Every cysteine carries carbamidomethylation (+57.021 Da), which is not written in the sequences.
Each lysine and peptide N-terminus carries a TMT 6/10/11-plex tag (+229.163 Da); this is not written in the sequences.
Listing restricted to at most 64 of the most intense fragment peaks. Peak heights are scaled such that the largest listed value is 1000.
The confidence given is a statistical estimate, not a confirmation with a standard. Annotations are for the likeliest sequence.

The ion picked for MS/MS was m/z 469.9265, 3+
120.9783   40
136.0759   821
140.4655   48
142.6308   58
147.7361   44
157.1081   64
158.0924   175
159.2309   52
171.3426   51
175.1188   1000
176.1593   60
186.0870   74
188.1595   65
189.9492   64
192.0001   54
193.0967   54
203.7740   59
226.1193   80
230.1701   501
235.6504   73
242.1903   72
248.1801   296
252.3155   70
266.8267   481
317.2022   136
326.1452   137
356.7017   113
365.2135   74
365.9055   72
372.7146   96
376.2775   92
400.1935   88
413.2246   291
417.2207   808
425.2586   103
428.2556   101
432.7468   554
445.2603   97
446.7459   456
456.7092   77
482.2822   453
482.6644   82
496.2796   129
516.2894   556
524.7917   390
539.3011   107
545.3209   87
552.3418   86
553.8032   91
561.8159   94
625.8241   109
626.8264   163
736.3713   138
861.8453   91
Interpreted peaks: 175.12 y1 | 417.22 y4 | 516.29 y5 | 736.37 y7 | 317.20 b1 | 365.21 b5²⁺ | 446.75 b6²⁺ | 496.28 b7²⁺ | 524.79 b8²⁺ | 157.11 y1-H2O | 158.09 y1-NH3 | 400.19 y4-NH3 | 235.65 b2-NH3²⁺ | 356.70 b5-NH3²⁺ | 186.09 internal GQ | 413.22 internal R[Methyl]GQG | 136.08 immonium Y | 230.17 tag ion
Shortlist:
1) SR[Methyl]GQGYVGGQR: fairly confident
Elemental formula: C56[13C]4H99N20[15N]O18 | Precursor mass error: -0.3 ppm | Share of listed intensity explained: 58% | Bonds covered: 7 of 10 | Source protein: Heterogeneous nuclear ribonucleoprotein U-like protein 2 (HNRNPUL2, Q1KMD3) | Organism: Homo sapiens | Residues whose order the peaks leave open: R2-Q4, G9-Q10

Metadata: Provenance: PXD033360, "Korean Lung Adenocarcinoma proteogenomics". The origin of the sample is Homo sapiens. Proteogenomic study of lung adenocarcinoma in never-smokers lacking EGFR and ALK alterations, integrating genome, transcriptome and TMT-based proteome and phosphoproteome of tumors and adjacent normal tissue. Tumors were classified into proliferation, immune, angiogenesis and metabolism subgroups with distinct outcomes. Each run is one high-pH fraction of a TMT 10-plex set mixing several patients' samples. The sample: material: lung tissue; clinical group: never-smoker lung adenocarcinoma without EGFR or ALK alteration; extract: tryptic peptides, high-pH reversed-phase fraction, global proteome; fraction: 4. The peptides come from proteins digested with trypsin. Data were collected with HCD fragmentation on Q Exactive.